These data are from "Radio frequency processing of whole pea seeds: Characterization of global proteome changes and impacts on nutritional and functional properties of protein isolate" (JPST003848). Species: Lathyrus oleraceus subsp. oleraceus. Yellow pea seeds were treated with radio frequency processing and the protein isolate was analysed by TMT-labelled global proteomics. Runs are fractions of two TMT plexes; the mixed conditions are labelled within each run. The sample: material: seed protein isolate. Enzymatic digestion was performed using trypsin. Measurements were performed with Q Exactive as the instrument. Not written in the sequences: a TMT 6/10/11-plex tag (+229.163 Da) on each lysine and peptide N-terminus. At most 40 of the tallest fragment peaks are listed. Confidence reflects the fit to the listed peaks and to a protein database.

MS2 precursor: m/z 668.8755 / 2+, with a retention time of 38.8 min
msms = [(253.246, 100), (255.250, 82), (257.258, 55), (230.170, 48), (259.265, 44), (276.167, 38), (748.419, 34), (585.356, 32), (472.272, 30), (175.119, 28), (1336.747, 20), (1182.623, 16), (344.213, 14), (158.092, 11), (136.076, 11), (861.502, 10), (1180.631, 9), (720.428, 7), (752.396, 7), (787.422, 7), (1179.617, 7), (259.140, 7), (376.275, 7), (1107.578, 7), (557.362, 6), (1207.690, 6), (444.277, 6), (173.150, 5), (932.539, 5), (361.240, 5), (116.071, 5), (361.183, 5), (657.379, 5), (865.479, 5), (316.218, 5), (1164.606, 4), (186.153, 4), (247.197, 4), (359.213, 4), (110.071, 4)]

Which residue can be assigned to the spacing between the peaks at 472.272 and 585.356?
The two peaks differ by 113.084; this matches leucine or isoleucine (L/I), residue mass 113.084.

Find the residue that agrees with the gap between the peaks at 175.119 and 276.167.
The difference is 101.048, which corresponds to threonine (T), residue mass 101.048.

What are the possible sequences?
NQLYIAETR
Match confidence: near certain, 99%
Not ruled out: n/a

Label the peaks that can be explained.
- 136.076: imm(Y)
- 158.092: y1-NH3
- 175.119: y1
- 230.170: whole tag
- 259.140: y2-NH3
- 276.167: y2
- 316.218: a1
- 344.213: b1
- 444.277: a2
- 472.272: b2
- 557.362: a3
- 585.356: b3
- 720.428: a4
- 748.419: b4
- 752.396: y6
- 861.502: b5
- 865.479: y7
- 932.539: b6
- 1336.747: parent